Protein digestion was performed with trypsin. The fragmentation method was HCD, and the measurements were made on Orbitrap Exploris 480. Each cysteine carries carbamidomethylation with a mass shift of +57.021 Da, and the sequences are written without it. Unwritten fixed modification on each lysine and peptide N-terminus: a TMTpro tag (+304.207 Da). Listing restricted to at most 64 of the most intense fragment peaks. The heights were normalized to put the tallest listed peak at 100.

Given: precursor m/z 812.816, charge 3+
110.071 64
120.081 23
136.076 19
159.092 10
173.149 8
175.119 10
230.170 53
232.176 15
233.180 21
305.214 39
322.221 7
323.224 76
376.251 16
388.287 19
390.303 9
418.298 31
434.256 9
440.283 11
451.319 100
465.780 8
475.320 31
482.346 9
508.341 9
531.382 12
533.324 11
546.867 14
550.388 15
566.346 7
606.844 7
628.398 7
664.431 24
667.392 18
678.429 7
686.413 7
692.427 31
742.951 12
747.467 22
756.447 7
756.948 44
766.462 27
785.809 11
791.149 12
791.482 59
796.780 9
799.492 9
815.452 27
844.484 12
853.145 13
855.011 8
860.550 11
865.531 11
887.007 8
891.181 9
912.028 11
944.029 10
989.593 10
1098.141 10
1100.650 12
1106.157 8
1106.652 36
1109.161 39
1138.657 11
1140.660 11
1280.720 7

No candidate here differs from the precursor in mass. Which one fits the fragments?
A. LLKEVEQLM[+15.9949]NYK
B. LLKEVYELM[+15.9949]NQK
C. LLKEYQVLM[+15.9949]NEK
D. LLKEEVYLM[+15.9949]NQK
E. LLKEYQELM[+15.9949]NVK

Choice E (LLKEYQELM[+15.9949]NVK).

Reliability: firm, 99%
Peak annotations: 136.076 (Imm-Y), 305.214 (cleaved tag), 390.303 (a1), 418.298 (b1), 451.319 (y1), 482.346 (b3++), 531.382 (b2), 546.867 (b4++), 550.388 (y2), 628.398 (b5++), 664.431 (y3), 692.427 (b6++), 747.467 (y4-CH4SO), 756.948 (b7++), 791.482 (prec-CH4SO+++), 860.550 (y5-CH4SO), 887.007 (b9++), 944.029 (b10++), 989.593 (y6-CH4SO), 1280.720 (y8-CH4SO)